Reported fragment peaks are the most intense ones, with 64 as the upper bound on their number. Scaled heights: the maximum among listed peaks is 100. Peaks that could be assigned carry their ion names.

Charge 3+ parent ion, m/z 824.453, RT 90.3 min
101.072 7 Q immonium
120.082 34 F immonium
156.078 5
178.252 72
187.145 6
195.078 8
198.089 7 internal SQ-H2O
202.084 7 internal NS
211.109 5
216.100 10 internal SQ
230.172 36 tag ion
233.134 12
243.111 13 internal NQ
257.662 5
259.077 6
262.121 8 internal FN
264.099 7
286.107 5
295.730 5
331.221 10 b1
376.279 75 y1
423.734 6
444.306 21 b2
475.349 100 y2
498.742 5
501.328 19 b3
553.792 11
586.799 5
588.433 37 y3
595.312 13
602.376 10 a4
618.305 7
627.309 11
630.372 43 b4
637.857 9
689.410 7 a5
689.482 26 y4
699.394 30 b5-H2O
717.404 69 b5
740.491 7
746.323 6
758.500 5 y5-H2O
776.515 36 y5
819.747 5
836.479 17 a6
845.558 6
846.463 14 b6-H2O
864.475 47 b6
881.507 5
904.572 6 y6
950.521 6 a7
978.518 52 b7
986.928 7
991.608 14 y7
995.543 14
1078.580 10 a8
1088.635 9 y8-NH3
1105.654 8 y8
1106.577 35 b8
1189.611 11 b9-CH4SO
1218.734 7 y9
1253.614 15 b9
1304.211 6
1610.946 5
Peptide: (tmt)-TLGESFNQM(ox)INSQSTIVK(tmt)
Estimated probability: 99%
Also possible: none in contention
Mods: a TMT 6/10/11-plex tag on the N-terminus, oxidation on M9 and a TMT 6/10/11-plex tag on K18; Bond coverage: 17 of 17; Source protein: Methyl-accepting chemotaxis sensory transducer with Cache sensor (Dhaf_3311, B8G2H9); Taxon: Desulfitobacterium hafniense; Observed mass: 2470.337 Da; Order not fixed by the main ion series: none

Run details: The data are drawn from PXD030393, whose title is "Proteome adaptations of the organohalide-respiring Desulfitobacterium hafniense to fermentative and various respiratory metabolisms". The sample derives from Desulfitobacterium hafniense DCB-2. Conditions of this sample: strain: DCB-2; material: cells; extract: OFF-Gel peptide fraction; fraction: 04. Digestion enzyme: trypsin. Fragmentation by HCD; spectra measured on Orbitrap Fusion Lumos.